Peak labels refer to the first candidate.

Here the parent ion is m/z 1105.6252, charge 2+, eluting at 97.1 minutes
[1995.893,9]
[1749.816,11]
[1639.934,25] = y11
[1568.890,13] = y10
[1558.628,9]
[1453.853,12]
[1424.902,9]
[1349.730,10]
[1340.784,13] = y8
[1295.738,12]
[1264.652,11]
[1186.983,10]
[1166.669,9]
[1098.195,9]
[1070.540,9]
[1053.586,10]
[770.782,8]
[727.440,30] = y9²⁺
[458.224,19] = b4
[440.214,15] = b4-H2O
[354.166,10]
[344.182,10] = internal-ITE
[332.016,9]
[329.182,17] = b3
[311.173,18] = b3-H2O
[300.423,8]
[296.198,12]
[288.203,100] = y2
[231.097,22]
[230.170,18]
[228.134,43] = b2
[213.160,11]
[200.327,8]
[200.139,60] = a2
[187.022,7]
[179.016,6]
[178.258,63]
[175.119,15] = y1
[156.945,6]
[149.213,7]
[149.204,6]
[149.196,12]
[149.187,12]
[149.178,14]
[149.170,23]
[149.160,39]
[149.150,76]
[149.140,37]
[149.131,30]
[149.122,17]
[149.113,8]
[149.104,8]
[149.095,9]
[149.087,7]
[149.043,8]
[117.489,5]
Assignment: NITEIADLTQK[TMTpro]IYDLR [99%]
PTMs: a TMTpro tag on K11; Error: +3.6 ppm; Backbone bonds with an ion: 9 of 15; Species: Mus musculus; Neutral mass: 2209.236 Da

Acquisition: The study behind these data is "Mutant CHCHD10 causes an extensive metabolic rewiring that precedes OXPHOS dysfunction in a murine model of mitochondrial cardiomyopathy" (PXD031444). The sample comes from Mus musculus. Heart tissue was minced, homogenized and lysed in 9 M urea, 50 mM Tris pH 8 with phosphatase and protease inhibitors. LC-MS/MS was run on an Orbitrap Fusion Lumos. Sample conditions: material: heart. Digestion was done with trypsin. Mass spectrometer: Orbitrap Fusion Lumos. Fragmentation method: HCD.